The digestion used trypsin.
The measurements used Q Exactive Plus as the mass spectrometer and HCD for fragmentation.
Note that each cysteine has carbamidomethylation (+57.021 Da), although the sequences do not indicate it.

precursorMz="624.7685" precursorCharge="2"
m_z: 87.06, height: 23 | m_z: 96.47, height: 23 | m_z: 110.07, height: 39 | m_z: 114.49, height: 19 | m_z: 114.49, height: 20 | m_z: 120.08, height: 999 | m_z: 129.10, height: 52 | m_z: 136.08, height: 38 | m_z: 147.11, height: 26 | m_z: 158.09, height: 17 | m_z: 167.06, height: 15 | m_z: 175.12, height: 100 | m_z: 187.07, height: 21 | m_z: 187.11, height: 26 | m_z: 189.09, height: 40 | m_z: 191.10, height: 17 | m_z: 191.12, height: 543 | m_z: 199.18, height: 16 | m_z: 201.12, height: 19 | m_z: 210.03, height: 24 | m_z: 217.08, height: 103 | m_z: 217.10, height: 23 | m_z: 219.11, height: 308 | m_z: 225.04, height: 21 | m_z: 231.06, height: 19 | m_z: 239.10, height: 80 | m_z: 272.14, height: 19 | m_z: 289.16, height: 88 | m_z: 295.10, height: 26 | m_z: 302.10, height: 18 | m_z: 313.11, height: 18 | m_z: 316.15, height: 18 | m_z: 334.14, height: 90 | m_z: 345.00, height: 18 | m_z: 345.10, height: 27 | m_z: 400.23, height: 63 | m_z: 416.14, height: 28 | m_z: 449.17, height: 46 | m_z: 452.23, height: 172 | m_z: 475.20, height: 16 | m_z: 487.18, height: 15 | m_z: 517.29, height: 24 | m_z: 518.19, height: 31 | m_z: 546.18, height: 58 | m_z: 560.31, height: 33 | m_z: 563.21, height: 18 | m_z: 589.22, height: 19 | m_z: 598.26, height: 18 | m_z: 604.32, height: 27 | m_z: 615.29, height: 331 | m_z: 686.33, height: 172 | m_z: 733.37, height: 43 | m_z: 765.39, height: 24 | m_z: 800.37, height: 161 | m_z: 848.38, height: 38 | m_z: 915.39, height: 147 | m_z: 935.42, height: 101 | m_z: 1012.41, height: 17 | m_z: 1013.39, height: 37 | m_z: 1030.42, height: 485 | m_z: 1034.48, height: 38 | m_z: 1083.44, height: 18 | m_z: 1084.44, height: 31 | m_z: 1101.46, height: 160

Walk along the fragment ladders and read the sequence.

The precursor appears at m/z 624.7685 with charge 2+; its neutral mass is 1247.522 Da.

Take water plus a proton (19.018) as the start and read the y series from the C-terminus:
y1 175.12: +156.10 = R
y2 289.16: +114.04 = N
y3 452.23: +163.07 = Y
y4 615.29: +163.06 = Y
y5 686.33: +71.04 = A
y6 800.37: +114.04 = N
y7 915.39: +115.02 = D
y8 1030.42: +115.03 = D
y9 1101.46: +71.04 = A
The gap from the last y ion to the whole peptide (MH+) is 147.07, which corresponds to F

b ions, from the N-terminus, starting at a proton (1.007):
b2 219.11: +218.10 = a gap that could be A + F
b3 334.14: +115.03 = D
b4 449.17: +115.03 = D
b5 563.21: +114.04 = N

Matched to FADDNAYYNR, 1247.521 Da calc.

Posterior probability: 0.99
Labelled peaks:
mz,ion
120.08,F immonium
191.12,a2
1030.42,y8
615.29,y4
219.11,b2
686.33,y5
452.23,y3
800.37,y6
1101.46,y9
915.39,y7
175.12,y1
334.14,b3
289.16,y2
546.18,b5-NH3
449.17,b4
136.08,Y immonium
1013.39,y8-NH3
1084.44,y9-NH3
416.14,internal ADDN
345.10,internal DDN
87.06,N immonium
187.07,internal AD
272.14,y2-NH3
231.06,internal DD
302.10,internal ADD
563.21,b5
598.26,y4-NH3
158.09,y1-NH3
1012.41,y8-H2O